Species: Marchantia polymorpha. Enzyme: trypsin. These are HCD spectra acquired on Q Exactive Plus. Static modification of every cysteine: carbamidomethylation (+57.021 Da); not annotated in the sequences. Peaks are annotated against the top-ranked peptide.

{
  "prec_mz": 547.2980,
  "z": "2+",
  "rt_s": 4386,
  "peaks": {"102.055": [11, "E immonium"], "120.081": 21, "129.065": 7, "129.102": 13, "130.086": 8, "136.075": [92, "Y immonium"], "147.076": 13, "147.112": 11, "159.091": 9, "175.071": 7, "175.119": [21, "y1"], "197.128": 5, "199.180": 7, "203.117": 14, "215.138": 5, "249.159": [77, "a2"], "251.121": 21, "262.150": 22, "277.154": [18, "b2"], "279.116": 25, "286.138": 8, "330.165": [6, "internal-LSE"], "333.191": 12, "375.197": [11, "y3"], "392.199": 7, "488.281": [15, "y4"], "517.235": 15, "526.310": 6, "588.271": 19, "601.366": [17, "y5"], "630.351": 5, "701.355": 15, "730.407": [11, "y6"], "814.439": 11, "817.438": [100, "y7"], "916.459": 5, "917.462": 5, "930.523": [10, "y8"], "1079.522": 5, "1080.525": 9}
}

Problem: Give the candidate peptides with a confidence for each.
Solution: {"YLSELLAER": "99%"}

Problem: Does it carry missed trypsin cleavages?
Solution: None.

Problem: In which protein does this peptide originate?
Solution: K Homology domain-containing protein (Mp_4g06200, A0AAF6B6X2), residues 33 to 41.

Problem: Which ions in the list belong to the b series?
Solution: b2.